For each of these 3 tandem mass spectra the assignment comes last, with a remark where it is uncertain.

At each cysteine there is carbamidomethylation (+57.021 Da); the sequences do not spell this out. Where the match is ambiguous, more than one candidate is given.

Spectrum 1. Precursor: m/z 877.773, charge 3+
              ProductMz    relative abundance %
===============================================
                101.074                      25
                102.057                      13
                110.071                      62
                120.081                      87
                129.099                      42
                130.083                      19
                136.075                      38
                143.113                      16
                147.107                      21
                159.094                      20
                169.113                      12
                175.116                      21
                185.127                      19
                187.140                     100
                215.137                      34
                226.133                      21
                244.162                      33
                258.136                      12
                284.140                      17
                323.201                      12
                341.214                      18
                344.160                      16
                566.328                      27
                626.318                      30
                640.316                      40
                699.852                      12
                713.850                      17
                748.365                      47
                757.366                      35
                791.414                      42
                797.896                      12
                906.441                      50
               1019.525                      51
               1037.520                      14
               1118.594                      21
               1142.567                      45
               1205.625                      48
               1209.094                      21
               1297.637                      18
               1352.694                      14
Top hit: TILDDLRAEDHFSVIDFNQNIR (high)
Labelled peaks:
- imm H, 110.071
- imm F, 120.081
- y1, 175.116
- b2, 215.137
- b11^2, 640.316
- b12^2, 713.850
- b13-18^2, 748.365
- b13^2, 757.366
- y6, 791.414
- b14-18^2, 797.896
- y7, 906.441
- y8, 1019.525
- y17^2, 1037.520
- y9, 1118.594
- b10, 1142.567
- y10, 1205.625
- y20^2, 1209.094
- y11, 1352.694

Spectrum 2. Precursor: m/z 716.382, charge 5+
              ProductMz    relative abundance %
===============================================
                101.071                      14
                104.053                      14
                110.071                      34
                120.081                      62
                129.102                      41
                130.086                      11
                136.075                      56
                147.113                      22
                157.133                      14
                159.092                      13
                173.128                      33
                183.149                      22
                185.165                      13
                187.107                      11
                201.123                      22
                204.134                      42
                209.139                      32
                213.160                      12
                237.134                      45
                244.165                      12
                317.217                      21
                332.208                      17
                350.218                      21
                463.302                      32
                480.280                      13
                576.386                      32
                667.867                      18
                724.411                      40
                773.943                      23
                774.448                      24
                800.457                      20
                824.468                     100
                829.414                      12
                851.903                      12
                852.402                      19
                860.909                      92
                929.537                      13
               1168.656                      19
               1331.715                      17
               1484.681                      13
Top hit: HVIILMTDGLHNM(+15.99)GGDPITVIDEIRDLLYIGK (moderate); alternatively HVIILM(+15.99)TDGLHNMGGDPITVIDEIRDLLYIGK (very low)
Labelled peaks, taking the likeliest candidate:
- imm M, 104.053
- imm H, 110.071
- y1-18, 129.102
- y1-17, 130.086
- imm Y, 136.075
- y1, 147.113
- TV-28 internal, 173.128
- VI-28 internal, 185.165
- y2-17, 187.107
- TV internal, 201.123
- y2, 204.134
- a2, 209.139
- VI internal, 213.160
- b2, 237.134
- y3, 317.217
- b3-18, 332.208
- b3, 350.218
- b4, 463.302
- y4, 480.280
- b5, 576.386
- y11^2, 667.867
- y12^2, 724.411
- y13^2, 773.943
- y13^2+i, 774.448
- y14^2, 824.468
- b16-18^2, 851.903
- b16-17^2, 852.402
- b16^2, 860.909
- y16^2, 929.537

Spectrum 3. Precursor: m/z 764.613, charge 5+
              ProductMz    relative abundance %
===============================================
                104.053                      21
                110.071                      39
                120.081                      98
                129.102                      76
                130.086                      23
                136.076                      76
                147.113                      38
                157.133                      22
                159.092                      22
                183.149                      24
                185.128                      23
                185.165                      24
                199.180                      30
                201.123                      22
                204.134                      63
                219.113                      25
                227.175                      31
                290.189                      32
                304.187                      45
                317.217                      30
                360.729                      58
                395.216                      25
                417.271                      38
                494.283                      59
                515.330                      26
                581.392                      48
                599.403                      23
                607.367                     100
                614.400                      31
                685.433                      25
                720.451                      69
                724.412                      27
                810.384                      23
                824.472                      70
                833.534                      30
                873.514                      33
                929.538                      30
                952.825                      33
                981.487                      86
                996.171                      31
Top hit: TRHVIILMTDGLHNMGGDPITVIDEIRDLLYIGK (high)
Labelled peaks:
- imm M, 104.053
- imm H, 110.071
- y1-18, 129.102
- y1-17, 130.086
- imm Y, 136.076
- y1, 147.113
- II-28 internal, 199.180
- TV internal, 201.123
- y2, 204.134
- II internal, 227.175
- b5^2, 304.187
- y3, 317.217
- b6^2, 360.729
- b3, 395.216
- b7^2, 417.271
- b4, 494.283
- b5, 607.367
- b6, 720.451
- y12^2, 724.412
- y14^2, 824.472
- b7, 833.534
- y16^2, 929.538
- b18^2, 981.487
- y27^3, 996.171

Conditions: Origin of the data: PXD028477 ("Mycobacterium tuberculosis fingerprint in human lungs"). The study covers Homo sapiens and Mycobacterium tuberculosis H37Rv. EBC lyophilised; 35 µg protein in 5% SDS, TCEP/chloroacetamide, S-Trap trypsin digestion; nanoLC C18 50 cm, 60 min gradient, Q Exactive HF-X DDA top12 HCD; Mascot search against human and M. tuberculosis H37Rv. Sample details: material: exhaled breath condensate; extract: total protein, trypsin digest. The peptides result from digestion with trypsin. The mass spectrometer used for acquisition was Q Exactive HF-X.